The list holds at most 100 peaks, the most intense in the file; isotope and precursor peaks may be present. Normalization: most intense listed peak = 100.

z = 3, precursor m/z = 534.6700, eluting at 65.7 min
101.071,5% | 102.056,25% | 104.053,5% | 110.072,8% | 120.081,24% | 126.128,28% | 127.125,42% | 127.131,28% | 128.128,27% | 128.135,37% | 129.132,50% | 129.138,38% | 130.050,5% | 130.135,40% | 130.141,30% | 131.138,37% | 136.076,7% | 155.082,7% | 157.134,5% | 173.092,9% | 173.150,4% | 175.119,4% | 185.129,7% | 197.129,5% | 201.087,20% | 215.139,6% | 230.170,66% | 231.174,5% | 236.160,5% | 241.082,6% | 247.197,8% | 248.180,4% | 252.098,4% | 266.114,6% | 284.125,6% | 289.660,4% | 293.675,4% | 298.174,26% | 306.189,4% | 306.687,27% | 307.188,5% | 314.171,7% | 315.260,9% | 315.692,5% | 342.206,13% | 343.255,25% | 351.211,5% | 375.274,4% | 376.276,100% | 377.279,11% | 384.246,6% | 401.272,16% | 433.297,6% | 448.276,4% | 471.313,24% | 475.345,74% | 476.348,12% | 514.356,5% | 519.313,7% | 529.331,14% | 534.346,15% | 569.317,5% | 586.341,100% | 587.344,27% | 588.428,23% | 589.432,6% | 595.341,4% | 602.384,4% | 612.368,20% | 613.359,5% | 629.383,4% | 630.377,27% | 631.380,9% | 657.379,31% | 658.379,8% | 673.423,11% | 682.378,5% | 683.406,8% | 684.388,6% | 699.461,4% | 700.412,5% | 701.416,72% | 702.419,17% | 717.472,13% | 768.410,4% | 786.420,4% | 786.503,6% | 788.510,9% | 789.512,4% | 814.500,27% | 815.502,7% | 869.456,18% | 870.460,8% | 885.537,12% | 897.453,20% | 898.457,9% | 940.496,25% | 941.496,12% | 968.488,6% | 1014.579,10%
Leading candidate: [+229.1629]-ISRDLAELVK[+229.1629] - 75%
Fragment annotation: 102.056 -> imm. E, 126.128 -> tag reporter, 127.125 -> tag reporter, 127.131 -> tag reporter, 128.128 -> tag reporter, 128.135 -> tag reporter, 129.132 -> tag reporter, 129.138 -> tag reporter, 130.135 -> tag reporter, 130.141 -> tag reporter, 131.138 -> tag reporter, 230.170 -> cleaved tag, 231.174 -> cleaved tag 13C, 314.171 -> LAE internal, 315.260 -> a(1), 342.206 -> b(4)-H2O++, 343.255 -> b(1), 351.211 -> b(4)++, 376.276 -> y(1), 377.279 -> y(1) 13C, 475.345 -> y(2), 476.348 -> y(2) 13C, 588.428 -> y(3), 589.432 -> y(3) 13C, 630.377 -> y(9)++, 673.423 -> a(4), 683.406 -> b(4)-H2O, 684.388 -> b(4)-NH3, 699.461 -> y(4)-H2O, 701.416 -> b(4), 702.419 -> b(4) 13C, 717.472 -> y(4), 786.503 -> a(5), 788.510 -> y(5), 789.512 -> y(5) 13C, 814.500 -> b(5), 815.502 -> b(5) 13C, 885.537 -> b(6), 1014.579 -> b(7)

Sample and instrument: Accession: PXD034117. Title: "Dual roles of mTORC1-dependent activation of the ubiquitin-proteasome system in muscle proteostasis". The biological source of the sample is Mus musculus. Conditions of this sample: material: skeletal muscle. Digestion of the proteins employed trypsin. Instrument: Q Exactive HF.